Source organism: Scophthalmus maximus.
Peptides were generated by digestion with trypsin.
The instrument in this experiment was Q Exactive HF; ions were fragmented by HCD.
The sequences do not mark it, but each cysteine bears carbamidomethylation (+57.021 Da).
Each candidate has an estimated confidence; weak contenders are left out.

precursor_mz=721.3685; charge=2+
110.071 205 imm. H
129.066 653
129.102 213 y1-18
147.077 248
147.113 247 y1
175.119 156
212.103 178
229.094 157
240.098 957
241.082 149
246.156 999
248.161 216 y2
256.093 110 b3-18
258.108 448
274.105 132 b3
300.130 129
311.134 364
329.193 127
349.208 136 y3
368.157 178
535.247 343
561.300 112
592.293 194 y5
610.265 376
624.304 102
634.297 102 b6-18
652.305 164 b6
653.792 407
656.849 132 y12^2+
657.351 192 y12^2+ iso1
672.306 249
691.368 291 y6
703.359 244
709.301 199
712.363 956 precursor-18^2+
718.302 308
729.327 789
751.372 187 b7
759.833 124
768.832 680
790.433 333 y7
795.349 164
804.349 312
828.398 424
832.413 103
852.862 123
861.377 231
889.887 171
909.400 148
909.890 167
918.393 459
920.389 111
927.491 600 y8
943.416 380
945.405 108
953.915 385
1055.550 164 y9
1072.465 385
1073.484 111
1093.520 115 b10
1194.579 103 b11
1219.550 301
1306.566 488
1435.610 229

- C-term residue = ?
  K, that is, lysine.

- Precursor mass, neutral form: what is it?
  1440.722 Da, found by subtracting 1.00728 from the m/z and multiplying the difference by 2.

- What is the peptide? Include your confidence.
    EGSLQHVVNETTK (confidence 0.99)

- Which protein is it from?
  Mitochondrial carrier homolog 2 (mtch2, A0A8D3B0K1), residues 112 to 124; the same sequence is also encoded elsewhere (other genes: 2).